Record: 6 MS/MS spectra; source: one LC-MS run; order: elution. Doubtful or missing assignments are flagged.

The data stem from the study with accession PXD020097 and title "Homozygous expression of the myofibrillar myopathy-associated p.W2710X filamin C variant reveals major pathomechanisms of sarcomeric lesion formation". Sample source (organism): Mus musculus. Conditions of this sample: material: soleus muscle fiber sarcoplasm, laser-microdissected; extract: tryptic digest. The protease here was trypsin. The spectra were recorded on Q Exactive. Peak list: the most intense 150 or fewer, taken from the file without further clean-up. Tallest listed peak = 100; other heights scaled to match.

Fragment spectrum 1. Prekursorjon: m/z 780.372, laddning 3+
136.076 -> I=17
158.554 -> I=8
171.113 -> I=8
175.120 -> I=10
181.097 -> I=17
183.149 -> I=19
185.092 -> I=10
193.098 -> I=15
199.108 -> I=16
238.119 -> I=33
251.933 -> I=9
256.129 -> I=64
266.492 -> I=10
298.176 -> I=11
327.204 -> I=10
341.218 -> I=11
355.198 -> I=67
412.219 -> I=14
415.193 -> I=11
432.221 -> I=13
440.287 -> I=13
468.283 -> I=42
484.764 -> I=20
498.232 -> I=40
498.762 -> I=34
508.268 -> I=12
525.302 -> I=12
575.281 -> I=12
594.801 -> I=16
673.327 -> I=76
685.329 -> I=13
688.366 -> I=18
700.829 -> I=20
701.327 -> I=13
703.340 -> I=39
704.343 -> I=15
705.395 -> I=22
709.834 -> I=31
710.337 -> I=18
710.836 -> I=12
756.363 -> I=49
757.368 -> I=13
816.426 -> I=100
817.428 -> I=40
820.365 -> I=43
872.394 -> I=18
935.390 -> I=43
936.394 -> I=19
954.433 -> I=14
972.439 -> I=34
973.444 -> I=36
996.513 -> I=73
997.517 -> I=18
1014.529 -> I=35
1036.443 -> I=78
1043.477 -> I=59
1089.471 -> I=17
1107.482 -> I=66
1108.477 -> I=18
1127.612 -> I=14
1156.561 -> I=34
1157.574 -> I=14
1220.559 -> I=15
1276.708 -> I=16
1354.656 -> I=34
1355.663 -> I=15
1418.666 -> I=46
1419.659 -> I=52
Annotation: no assignments
Assignment: no reliable match

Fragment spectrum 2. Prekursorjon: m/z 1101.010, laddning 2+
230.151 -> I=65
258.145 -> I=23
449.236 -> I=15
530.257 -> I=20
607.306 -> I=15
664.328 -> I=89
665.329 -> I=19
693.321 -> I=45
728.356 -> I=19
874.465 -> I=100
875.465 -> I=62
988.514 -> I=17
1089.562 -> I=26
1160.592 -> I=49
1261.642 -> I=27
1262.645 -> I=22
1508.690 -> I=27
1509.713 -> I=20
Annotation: 449.236 (y5+); 607.306 (y7+); 664.328 (y8+); 874.465 (y10+); 988.514 (y11+); 1089.562 (y12+); 1160.592 (y13+); 1261.642 (y14+); 1508.690 (y16+); 258.145 (b2+); 530.257 (b5+); 693.321 (b6+); 230.151 (a2+); 665.329 (a6+); 875.465 (y10+ isotope); 1262.645 (y14+ isotope)
Assignment: (cam)-SLSGQYSC(cam)TATNPIGSASSGAK - favoured

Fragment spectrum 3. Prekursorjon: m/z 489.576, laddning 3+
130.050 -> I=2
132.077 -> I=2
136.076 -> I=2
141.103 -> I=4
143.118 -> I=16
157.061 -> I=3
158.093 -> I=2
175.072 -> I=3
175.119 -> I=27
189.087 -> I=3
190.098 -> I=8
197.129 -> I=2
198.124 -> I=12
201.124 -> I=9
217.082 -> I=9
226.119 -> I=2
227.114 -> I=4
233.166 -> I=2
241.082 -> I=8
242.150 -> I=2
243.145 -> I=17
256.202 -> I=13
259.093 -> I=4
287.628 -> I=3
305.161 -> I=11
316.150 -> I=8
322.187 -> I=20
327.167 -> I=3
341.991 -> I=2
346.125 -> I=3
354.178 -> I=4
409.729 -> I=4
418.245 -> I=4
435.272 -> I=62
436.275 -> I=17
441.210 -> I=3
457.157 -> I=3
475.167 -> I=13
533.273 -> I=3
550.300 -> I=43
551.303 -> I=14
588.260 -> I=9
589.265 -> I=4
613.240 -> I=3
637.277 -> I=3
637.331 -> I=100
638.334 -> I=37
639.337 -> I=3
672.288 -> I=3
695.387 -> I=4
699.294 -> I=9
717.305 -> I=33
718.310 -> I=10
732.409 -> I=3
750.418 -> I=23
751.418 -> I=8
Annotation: 175.119 (y1+); 322.187 (y2+); 435.272 (y3+); 550.300 (y4+); 637.331 (y5+); 750.418 (y6+); 243.145 (b2+); 588.260 (b5+); 717.305 (b6+); 158.093 (y1-NH3+); 305.161 (y2-NH3+); 418.245 (y3-NH3+); 533.273 (y4-NH3+); 732.409 (y6-H2O+); 226.119 (b2-NH3+); 441.210 (b4-H2O+); 699.294 (b6-H2O+); 189.087 (SE-CO internal); 201.124 (LS internal); 217.082 (SE internal); 241.082 (EE-H2O internal); 259.093 (EE internal); 316.150 (LSD internal); 346.125 (SEE internal); 475.167 (SEEE internal); 436.275 (y3+ isotope); 551.303 (y4+ isotope); 589.265 (b5+ isotope); 638.334 (y5+ isotope); 639.337 (y5+ 2nd isotope); 718.310 (b6+ isotope); 751.418 (y6+ isotope)
Assignment: (cam)-GKSEEELSDLFR - favoured

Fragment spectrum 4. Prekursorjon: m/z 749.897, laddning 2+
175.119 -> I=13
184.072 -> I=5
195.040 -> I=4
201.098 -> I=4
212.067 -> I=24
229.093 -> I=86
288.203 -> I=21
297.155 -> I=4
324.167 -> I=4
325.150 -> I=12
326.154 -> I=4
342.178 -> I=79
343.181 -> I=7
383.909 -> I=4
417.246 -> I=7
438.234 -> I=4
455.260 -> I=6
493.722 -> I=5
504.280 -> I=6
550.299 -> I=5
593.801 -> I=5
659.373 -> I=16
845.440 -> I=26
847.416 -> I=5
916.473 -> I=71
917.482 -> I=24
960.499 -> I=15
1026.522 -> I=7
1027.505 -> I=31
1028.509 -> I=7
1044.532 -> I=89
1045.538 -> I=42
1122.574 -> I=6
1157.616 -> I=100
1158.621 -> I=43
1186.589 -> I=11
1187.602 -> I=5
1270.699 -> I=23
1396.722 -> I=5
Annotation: 175.119 (y1+); 288.203 (y2+); 417.246 (y3+); 659.373 (y5+); 845.440 (y6+); 916.473 (y7+); 1044.532 (y8+); 1157.616 (y9+); 1270.699 (y10+); 229.093 (b2+); 342.178 (b3+); 455.260 (b4+); 1026.522 (y8-H2O+); 1027.505 (y8-NH3+); 212.067 (b2-NH3+); 324.167 (b3-H2O+); 325.150 (b3-NH3+); 438.234 (b4-NH3+); 201.098 (a2+); 326.154 (b3-NH3+ isotope); 343.181 (b3+ isotope); 917.482 (y7+ isotope); 1028.509 (y8-NH3+ isotope); 1045.538 (y8+ isotope); 1158.621 (y9+ isotope)
Assignment: NNLLQAE(cam)LEELR - favoured

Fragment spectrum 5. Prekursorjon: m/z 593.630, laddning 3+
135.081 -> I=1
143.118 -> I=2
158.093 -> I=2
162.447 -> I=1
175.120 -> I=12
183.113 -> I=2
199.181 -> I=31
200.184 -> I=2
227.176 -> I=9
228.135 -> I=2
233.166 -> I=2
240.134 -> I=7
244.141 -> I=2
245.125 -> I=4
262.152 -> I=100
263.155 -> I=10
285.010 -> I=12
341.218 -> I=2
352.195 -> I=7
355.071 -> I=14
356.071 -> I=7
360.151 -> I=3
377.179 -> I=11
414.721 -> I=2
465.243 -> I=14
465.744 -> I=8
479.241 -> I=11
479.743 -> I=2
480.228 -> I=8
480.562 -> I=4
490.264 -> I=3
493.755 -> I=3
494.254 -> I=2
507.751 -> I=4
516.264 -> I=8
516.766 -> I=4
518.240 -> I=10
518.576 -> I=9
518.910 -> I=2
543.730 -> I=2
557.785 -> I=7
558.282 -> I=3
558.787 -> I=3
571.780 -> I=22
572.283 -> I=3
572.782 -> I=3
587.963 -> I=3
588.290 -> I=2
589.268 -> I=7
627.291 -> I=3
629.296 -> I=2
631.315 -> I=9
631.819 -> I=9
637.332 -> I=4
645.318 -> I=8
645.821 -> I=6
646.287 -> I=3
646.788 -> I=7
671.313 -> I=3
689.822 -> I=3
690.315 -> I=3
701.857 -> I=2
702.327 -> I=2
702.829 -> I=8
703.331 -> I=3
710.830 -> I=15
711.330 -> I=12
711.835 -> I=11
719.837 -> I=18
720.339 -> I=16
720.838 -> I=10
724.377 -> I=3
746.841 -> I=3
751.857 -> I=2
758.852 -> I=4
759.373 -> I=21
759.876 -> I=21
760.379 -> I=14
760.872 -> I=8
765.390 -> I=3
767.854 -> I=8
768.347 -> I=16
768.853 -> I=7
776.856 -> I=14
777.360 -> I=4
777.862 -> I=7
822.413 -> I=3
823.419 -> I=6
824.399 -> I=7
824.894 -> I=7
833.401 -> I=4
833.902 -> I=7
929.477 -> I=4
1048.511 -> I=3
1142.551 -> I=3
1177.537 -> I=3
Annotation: 175.120 (y1+); 262.152 (y2+); 377.179 (y3+); 490.264 (y4+); 637.332 (y5+); 765.390 (y6+); 822.413 (y7+); 543.730 (y9++); 671.313 (y12++); 719.837 (y13++); 480.228 (y13+++); 776.856 (y14++); 518.240 (y14+++); 833.401 (y15++); 227.176 (b2+); 341.218 (b3+); 1142.551 (b11+); 158.093 (y1-NH3+); 244.141 (y2-H2O+); 245.125 (y2-NH3+); 360.151 (y3-NH3+); 710.830 (y13-H2O++); 767.854 (y14-H2O++); 768.347 (y14-NH3++); 824.399 (y15-H2O++); 199.181 (a2+); 228.135 (LN internal); 240.134 (PAA internal); 200.184 (a2+ isotope); 263.155 (y2+ isotope); 480.562 (y13+++ isotope); 518.576 (y14+++ isotope); 518.910 (y14+++ 2nd isotope); 711.330 (y13-H2O++ isotope); 711.835 (y13-H2O++ 2nd isotope); 720.339 (y13++ isotope); 720.838 (y13++ 2nd isotope); 768.853 (y14-NH3++ isotope); 777.360 (y14++ isotope); 777.862 (y14++ 2nd isotope); 824.894 (y15-H2O++ isotope); 833.902 (y15++ isotope)
Assignment: ILNPAAIPEGQFIDSR + a calcium ion in place of two protons (+37.947 Da) (site open) - probable

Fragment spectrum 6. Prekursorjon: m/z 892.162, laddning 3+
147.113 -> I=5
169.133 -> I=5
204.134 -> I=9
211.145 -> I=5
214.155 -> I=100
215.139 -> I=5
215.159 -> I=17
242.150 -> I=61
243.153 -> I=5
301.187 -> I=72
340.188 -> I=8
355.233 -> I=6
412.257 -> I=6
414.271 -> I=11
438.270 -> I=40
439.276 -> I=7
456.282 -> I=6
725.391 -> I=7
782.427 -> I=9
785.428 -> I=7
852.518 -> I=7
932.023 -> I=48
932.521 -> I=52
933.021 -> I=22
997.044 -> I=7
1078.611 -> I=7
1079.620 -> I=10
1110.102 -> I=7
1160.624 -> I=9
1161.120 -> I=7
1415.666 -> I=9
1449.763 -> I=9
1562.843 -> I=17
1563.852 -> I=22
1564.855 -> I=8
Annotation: 147.113 (y1+); 204.134 (y2+); 301.187 (y3+); 414.271 (y4+); 852.518 (y8+); 1078.611 (y10+); 932.023 (y17++); 1110.102 (y20++); 1160.624 (y21++); 242.150 (b2+); 355.233 (b3+); 456.282 (b4+); 438.270 (b4-H2O+); 214.155 (a2+); 211.145 (PL internal); 215.139 (LT internal); 340.188 (EPL internal); 215.159 (a2+ isotope); 243.153 (b2+ isotope); 439.276 (b4-H2O+ isotope); 932.521 (y17++ isotope); 933.021 (y17++ 2nd isotope); 1079.620 (y10+ isotope); 1161.120 (y21++ isotope)
Assignment: (cam)-ALLTVQEPPSFVKEPEPLEVLPGK - uncertain